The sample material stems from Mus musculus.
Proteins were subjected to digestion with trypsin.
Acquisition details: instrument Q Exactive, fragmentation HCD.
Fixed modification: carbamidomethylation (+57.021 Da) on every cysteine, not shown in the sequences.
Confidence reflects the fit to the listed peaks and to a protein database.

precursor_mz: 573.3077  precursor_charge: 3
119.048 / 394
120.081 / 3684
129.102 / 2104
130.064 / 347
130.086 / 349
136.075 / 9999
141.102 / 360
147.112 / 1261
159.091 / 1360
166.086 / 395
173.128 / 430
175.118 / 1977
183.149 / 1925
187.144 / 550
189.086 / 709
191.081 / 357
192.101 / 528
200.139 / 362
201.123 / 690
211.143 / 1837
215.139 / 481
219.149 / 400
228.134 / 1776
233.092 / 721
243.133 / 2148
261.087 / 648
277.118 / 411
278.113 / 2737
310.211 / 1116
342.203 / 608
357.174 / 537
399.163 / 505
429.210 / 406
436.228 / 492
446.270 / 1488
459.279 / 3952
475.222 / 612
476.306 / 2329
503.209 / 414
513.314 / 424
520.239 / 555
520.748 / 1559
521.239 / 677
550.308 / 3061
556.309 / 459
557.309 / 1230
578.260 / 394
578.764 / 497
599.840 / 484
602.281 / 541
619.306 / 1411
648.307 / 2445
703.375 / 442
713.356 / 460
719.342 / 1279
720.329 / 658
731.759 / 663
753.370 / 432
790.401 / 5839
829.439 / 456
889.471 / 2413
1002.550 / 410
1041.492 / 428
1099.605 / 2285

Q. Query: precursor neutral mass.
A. 1716.901 Da, which is the difference m/z − 1.00728 multiplied by 3.

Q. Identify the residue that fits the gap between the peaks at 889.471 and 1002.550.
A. Spacing 113.079 -> leucine or isoleucine (L/I), residue mass 113.084.

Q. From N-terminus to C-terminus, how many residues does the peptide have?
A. Peptide length = 14 residues.

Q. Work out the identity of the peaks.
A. {"147.112": "y1", "446.270": "y3", "703.375": "y5", "790.401": "y6", "889.471": "y7", "1002.550": "y8", "1099.605": "y9", "550.308": "y9++", "599.840": "y10++", "278.113": "b2", "520.239": "b4", "619.306": "b5", "829.439": "b7", "129.102": "y1-H2O", "130.086": "y1-NH3", "436.228": "y7-H2O++", "261.087": "b2-NH3", "503.209": "b4-NH3", "602.281": "b5-NH3", "183.149": "internal PL-CO", "200.139": "internal NL-CO", "211.143": "internal PL", "215.139": "internal LE-CO", "228.134": "internal NL", "243.133": "internal LE", "310.211": "internal VPL", "342.203": "internal LEV", "357.174": "internal NLE", "136.075": "Y immonium"}

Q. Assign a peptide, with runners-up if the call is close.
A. YNLEVPLVSEQGK(gg)K
Match probability: 0.99

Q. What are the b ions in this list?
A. b2, b4, b5 and b7.

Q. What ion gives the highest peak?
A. Peak m/z 136.075 -> Y immonium: the immonium ion of tyrosine.

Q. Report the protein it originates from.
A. High affinity immunoglobulin gamma Fc receptor I (Fcgr1, P26151), residues 331 to 344.